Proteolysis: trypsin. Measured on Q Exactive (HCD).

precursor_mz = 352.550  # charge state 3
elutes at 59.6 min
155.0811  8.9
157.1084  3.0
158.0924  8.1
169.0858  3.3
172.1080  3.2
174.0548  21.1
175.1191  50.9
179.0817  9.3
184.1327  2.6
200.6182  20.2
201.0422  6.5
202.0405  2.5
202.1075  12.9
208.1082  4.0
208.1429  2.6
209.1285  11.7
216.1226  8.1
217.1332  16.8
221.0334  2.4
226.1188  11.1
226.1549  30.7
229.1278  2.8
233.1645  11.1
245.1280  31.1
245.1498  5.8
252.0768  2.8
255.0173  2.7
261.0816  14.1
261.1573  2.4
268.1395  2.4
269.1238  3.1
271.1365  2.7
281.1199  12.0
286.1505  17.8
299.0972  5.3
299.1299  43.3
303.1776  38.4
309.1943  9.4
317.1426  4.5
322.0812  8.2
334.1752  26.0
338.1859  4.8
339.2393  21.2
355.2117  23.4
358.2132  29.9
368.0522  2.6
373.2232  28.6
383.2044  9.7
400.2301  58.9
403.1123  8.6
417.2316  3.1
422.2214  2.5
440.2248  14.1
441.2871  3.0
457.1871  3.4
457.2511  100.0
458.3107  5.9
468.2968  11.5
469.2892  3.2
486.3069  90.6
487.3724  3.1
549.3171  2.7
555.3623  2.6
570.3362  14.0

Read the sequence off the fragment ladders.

Since the precursor at m/z 352.550 has charge 3+, its neutral mass is 1054.628 Da.

y series, read from the C-terminus, starting from water plus a proton (19.018):
y1 175.1191: +156.1013 = R
y2 303.1776: +128.0585 = Q
y3 400.2301: +97.0525 = P
y4 457.2511: +57.0210 = G
y5 570.3362: +113.0851 = L/I
Delta (MH+ - last y): 485.30 = a stretch of undetermined residues

b-ion ladder, read starting at the N-terminus, from a single proton (1.007):
b2 226.1549: +225.1476 = a gap (could be K + P, in either order)
b3 373.2232: +147.0683 = F
b4 486.3069: +113.0837 = L/I

So far the sequence reads <gap 225.1476>FLLGPQR, with masses in place of the unread parts. Read L as L or I.

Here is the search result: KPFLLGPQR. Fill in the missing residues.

225.1476 = KP (calculated 225.148)
The peptide's calculated mass is 1054.629 Da.

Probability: 99%
Labelled peaks:
ion	m/z
internal-GP	155.0811
y1-H2O	157.1084
y1-NH3	158.0924
y1	175.1191
y3 2+	200.6182
b2-H2O	208.1429
b2-NH3	209.1285
internal-PF-CO	217.1332
internal-PQ	226.1188
b2	226.1549
y4 2+	229.1278
internal-FL-CO	233.1645
internal-PF	245.1280
internal-FL	261.1573
y2-NH3	286.1505
y2	303.1776
b3-H2O	355.2117
internal-PFL	358.2132
b3	373.2232
y3-NH3	383.2044
y3	400.2301
y4-NH3	440.2248
y4	457.2511
a4	458.3107
b4-H2O	468.2968
b4	486.3069
y5	570.3362